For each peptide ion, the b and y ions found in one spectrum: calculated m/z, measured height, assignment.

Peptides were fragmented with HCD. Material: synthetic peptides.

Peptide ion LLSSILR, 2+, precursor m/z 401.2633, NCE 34
- 175.119,74.6% y1+
- 227.175,5.2% b2+
- 288.203,34.1% y2+
- 314.207,7.6% b3+
- 401.239,13.6% b4+
- 401.287,100.0% y3+
- 488.319,0.4% y4+
- 514.324,9.3% b5+
- 575.351,0.5% y5+

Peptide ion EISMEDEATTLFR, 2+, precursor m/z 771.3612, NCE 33
- 175.119,38.4% y1+
- 243.134,25.2% b2+
- 322.187,15.1% y2+
- 330.166,16.0% b3+
- 435.271,10.4% y3+
- 536.319,13.0% y4+
- 637.367,27.2% y5+
- 708.404,37.6% y6+
- 837.446,36.5% y7+
- 952.473,73.3% y8+
- 1081.516,74.5% y9+
- 1212.557,32.8% y10+
- 1299.589,100.0% y11+

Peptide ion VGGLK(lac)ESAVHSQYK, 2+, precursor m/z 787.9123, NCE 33
- 147.113,14.8% y1+
- 157.097,9.6% b2+
- 214.119,47.0% b3+
- 310.176,25.0% y2+
- 327.203,10.7% b4+
- 438.235,11.1% y3+
- 460.235,2.9% y8++
- 525.267,49.6% y4+
- 527.319,9.5% b5+
- 624.815,25.2% y10++
- 656.361,3.0% b6+
- 662.326,62.7% y5+
- 681.357,8.6% y11++
- 709.867,15.0% y12++
- 738.378,34.9% y13++
- 743.393,4.1% b7+
- 761.394,19.5% y6+
- 814.430,7.1% b8+
- 832.431,23.0% y7+
- 913.499,3.9% b9+
- 919.463,75.1% y8+
- 1048.506,100.0% y9+
- 1050.558,7.8% b10+
- 1137.590,3.5% b11+
- 1248.622,59.4% y10+
- 1265.648,6.5% b12+
- 1418.727,4.5% y12+
- 1428.712,4.6% b13+
- 1475.749,8.6% y13+

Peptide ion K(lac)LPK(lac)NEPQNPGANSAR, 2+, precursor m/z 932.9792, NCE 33
- 175.119,11.2% y1+
- 246.156,2.2% y2+
- 314.207,9.4% b2+
- 333.188,3.4% y3+
- 447.231,4.5% y4+
- 506.252,3.2% y10++
- 518.268,3.5% y5+
- 575.290,4.0% y6+
- 672.342,53.3% y7+
- 674.349,5.4% b11++
- 776.379,33.5% y14++
- 786.385,18.5% y8+
- 914.444,3.7% y9+
- 1011.497,100.0% y10+
- 1140.539,20.8% y11+
- 1254.582,39.1% y12+
- 1454.698,5.7% y13+
- 1551.751,47.9% y14+

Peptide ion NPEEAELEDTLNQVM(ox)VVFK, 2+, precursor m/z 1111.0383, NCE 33
- 147.113,49.2% y1+
- 212.103,100.0% b2+
- 294.181,87.2% y2+
- 341.146,82.3% b3+
- 393.250,54.8% y3+
- 470.188,82.1% b4+
- 492.318,33.2% y4+
- 541.225,80.2% b5+
- 639.353,73.8% y5+
- 670.268,95.9% b6+
- 738.422,31.3% y6+
- 783.352,39.8% b7+
- 866.480,14.1% y7+
- 912.395,11.0% b8+
- 980.523,44.2% y8+
- 1027.422,9.5% b9+
- 1093.607,13.7% y9+
- 1194.655,34.0% y10+
- 1309.682,44.1% y11+
- 1438.725,61.6% y12+
- 1483.655,7.9% b13+
- 1551.809,37.9% y13+
- 1680.851,23.3% y14+
- 1751.888,20.3% y15+
- 1880.931,15.9% y16+

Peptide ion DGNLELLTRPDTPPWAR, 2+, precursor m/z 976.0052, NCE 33
- 173.056,1.6% b2+
- 175.119,27.0% y1+
- 246.156,2.3% y2+
- 287.099,15.0% b3+
- 400.183,4.9% b4+
- 432.235,0.8% y3+
- 470.238,0.9% y8++
- 529.225,8.4% b5+
- 529.288,3.3% y4+
- 548.288,2.6% y9++
- 598.812,1.5% y10++
- 626.341,22.9% y5+
- 642.309,5.7% b6+
- 655.354,1.8% y11++
- 711.896,16.3% y12++
- 727.389,100.0% y6+
- 755.393,1.7% b7+
- 832.960,3.0% y14++
- 889.981,1.0% y15++
- 918.492,60.5% y16++
- 939.468,24.8% y8+
- 1012.542,12.0% b9+
- 1095.569,1.3% y9+
- 1109.595,12.5% b10+
- 1224.622,89.5% b11+
- 1325.670,11.9% b12+
- 1519.775,1.0% b14+
- 1705.854,1.9% b15+
- 1776.891,4.5% b16+

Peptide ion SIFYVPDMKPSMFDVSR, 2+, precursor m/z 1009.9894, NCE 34
- 175.119,12.2% y1+
- 201.123,34.9% b2+
- 262.151,3.1% y2+
- 348.192,75.6% b3+
- 361.219,21.2% y3+
- 476.246,3.5% y4+
- 511.255,11.4% b4+
- 533.771,1.3% y9++
- 599.291,1.2% y10++
- 610.324,1.3% b5+
- 623.315,3.0% y5+
- 705.331,8.4% y12++
- 754.865,1.4% y13++
- 822.403,1.5% b7+
- 841.387,4.7% y7+
- 938.440,54.2% y8+
- 1066.535,8.6% y9+
- 1197.575,26.3% y10+
- 1312.602,5.2% y11+
- 1409.655,100.0% y12+
- 1508.724,10.0% y13+
- 1671.787,3.9% y14+

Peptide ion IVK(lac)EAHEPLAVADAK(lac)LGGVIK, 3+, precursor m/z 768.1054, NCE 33
- 147.113,29.2% y1+
- 213.160,29.4% b2+
- 260.197,24.6% y2+
- 359.265,5.1% y3+
- 393.758,5.4% y7++
- 413.276,12.4% b3+
- 416.287,19.9% y4+
- 429.276,6.1% y8++
- 440.232,22.8% b7++
- 473.308,74.3% y5+
- 486.790,3.0% y9++
- 488.759,49.9% b8++
- 522.308,3.6% y10++
- 542.318,6.8% b4+
- 545.301,30.7% b9++
- 580.819,18.9% b10++
- 586.392,65.0% y6+
- 613.356,5.0% b5+
- 630.353,6.8% b11++
- 712.430,4.3% y14++
- 750.414,21.7% b6+
- 786.508,46.3% y7+
- 857.545,48.6% y8+
- 879.457,100.0% b7+
- 972.572,85.7% y9+
- 976.510,13.7% b8+
- 1043.609,99.1% y10+
- 1045.578,14.9% y19++
- 1089.594,35.2% b9+
- 1142.678,32.1% y11+
- 1160.631,93.2% b10+
- 1213.715,15.3% y12+
- 1259.699,20.7% b11+
- 1330.737,4.5% b12+
- 1423.852,16.6% y14+
- 1445.763,7.2% b13+
- 1516.801,14.3% b14+

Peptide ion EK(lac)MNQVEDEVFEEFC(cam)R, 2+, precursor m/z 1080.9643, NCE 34
- 175.119,70.7% y1+
- 330.166,100.0% b2+
- 461.206,31.7% b3+
- 575.249,14.7% b4+
- 703.308,14.3% b5+
- 802.376,12.7% b6+

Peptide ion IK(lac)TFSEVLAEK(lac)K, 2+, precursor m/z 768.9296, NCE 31
- 147.113,31.6% y1+
- 314.207,67.6% b2+
- 347.229,54.4% y2+
- 415.255,26.4% b3+
- 476.271,19.8% y3+
- 547.309,36.6% y4+
- 649.356,0.6% b5+
- 660.393,14.7% y5+
- 712.388,2.8% y11++
- 759.461,17.7% y6+
- 877.467,7.3% b7+
- 888.504,11.9% y7+
- 975.536,25.7% y8+
- 1122.604,24.8% y9+
- 1190.630,1.2% b10+
- 1223.652,100.0% y10+
- 1423.768,3.6% y11+

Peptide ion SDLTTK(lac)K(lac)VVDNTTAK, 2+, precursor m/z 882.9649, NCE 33
- 147.113,23.6% y1+
- 203.066,17.8% b2+
- 218.150,16.1% y2+
- 316.150,32.2% b3+
- 319.198,19.7% y3+
- 417.198,14.0% b4+
- 420.245,13.4% y4+
- 534.288,31.5% y5+
- 624.346,7.7% y10++
- 649.315,54.8% y6+
- 748.384,64.6% y7+
- 847.452,82.4% y8+
- 918.478,6.1% b7+
- 1047.568,100.0% y9+
- 1247.684,39.1% y10+
- 1348.732,34.2% y11+
- 1449.780,10.0% y12+